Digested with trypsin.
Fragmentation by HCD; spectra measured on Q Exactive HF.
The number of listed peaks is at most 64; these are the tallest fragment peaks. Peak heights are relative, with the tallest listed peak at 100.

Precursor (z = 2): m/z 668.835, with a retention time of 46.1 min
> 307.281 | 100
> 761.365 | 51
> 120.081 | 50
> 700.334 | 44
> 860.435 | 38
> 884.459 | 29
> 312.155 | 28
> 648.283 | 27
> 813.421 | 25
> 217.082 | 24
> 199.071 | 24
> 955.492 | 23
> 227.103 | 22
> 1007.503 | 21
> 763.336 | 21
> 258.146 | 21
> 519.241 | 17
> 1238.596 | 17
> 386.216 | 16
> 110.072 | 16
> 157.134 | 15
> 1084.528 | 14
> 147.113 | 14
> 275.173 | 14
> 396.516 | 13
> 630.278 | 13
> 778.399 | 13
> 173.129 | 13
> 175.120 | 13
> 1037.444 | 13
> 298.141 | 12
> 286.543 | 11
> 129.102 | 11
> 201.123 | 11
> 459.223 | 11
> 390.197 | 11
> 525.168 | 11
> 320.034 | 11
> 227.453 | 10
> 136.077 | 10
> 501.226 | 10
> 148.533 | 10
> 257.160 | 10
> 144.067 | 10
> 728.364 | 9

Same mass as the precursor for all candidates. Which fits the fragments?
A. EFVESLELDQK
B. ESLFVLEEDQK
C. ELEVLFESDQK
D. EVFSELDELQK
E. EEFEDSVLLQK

B
Series b and y, matched ions: 3 for A, 9 for B, 4 for C, 2 for D and 2 for E.

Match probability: 99%
Ions assigned: y1 at 147.11; y2 at 275.17; y3 at 390.20; y4 at 519.24; y5 at 648.28; y6 at 761.37; y7 at 860.44; y8 at 1007.50; b2 at 217.08; y1-H2O at 129.10; y2-H2O at 257.16; y2-NH3 at 258.15; y4-H2O at 501.23; y5-H2O at 630.28; b2-H2O at 199.07; b3-H2O at 312.16; b4-H2O at 459.22; SL-CO internal at 173.13; SL internal at 201.12; immonium F at 120.08